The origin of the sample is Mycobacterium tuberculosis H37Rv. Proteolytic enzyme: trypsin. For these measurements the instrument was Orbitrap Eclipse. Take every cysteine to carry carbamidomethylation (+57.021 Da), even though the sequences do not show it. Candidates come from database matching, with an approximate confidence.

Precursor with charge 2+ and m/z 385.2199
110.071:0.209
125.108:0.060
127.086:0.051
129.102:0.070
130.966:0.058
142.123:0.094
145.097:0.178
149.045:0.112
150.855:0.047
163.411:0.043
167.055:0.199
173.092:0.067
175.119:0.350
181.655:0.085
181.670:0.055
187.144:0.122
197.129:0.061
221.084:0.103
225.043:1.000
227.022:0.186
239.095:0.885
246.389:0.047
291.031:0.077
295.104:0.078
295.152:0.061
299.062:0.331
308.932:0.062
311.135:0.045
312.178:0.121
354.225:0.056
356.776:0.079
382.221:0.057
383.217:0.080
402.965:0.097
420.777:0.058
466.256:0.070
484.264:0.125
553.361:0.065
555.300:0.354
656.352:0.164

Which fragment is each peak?
110.071 = imm. H, 175.119 = y1, 187.144 = a2, 197.129 = b2-H2O, 295.152 = y2-NH3, 312.178 = y2, 383.217 = y3, 466.256 = y4-H2O, 484.264 = y4, 555.300 = y5, 656.352 = y6

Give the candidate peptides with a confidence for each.
* LTATAHR - 99%

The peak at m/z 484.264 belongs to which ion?
The ion observed at m/z 484.264 is y4. It represents the last 4 residues (TAHR), charge 1+.